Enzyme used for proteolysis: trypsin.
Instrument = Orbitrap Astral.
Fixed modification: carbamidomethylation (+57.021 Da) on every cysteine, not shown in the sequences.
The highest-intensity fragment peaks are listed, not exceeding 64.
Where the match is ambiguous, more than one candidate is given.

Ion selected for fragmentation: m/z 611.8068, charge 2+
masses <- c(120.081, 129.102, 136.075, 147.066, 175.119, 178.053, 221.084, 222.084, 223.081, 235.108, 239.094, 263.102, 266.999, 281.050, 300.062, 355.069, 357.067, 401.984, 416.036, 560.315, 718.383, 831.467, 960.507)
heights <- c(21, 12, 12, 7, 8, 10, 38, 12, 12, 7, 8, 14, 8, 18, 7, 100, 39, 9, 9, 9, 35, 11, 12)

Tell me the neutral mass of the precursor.
The calculation (m/z − 1.00728) × 2 returns 1221.599 Da.

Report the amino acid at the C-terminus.
Arginine [R].

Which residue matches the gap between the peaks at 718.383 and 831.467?
The two peaks differ by 113.084; this matches leucine or isoleucine (L/I), residue mass 113.084.

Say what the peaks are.
718.38 y7, 120.08 Imm-F, 263.10 b2, 960.51 y9, 831.47 y8, 560.32 y5, 175.12 y1, 235.11 a2

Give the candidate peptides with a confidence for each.
1. FDELSASLGQR - 99%

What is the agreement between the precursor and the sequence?
The m/z calculates to 611.8068, so the error is +0.1 ppm.

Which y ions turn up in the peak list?
y1, y5, y7, y8 and y9.